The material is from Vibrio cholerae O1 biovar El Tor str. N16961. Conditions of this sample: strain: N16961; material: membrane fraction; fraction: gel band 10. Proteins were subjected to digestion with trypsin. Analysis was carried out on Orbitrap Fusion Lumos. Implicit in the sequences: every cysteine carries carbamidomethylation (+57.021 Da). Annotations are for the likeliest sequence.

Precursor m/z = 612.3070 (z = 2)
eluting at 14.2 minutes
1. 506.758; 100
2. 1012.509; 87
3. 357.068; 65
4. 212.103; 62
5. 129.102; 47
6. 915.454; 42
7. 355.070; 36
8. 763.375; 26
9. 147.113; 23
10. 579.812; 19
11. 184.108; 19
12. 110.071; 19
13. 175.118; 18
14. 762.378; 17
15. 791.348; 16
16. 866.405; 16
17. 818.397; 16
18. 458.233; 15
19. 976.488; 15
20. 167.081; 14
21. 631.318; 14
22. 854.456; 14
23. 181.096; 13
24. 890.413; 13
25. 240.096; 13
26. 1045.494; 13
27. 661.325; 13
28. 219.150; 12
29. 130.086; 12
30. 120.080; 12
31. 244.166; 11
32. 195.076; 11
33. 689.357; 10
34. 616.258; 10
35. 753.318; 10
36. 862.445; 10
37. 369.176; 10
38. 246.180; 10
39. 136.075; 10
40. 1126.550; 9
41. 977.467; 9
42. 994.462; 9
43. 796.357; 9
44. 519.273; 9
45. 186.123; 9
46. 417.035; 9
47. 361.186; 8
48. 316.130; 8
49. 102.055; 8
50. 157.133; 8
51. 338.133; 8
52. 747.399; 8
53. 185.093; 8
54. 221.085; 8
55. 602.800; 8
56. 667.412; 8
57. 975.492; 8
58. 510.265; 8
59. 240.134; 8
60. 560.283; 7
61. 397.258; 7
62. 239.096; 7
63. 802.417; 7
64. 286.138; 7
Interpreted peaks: y1 147.113; y3 397.258; y5 689.357; y6 818.397; y7 915.454; y7^2+ 458.233; y8 1012.509; y8^2+ 506.758; y9 1126.550; b2 212.103; y1-H2O 129.102; y1-NH3 130.086; b2-NH3 195.076; a2 184.108; int PPEYE 616.258; int PPEYEH 753.318; immonium E 102.055; immonium H 110.071; immonium Y 136.075
ID: PNPPEYEHLK [99%]
Calculated mass: 1222.5982 Da
Bond coverage: 7 of 9
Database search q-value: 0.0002
Organism: Vibrio cholerae
Measured neutral mass: 1222.599 Da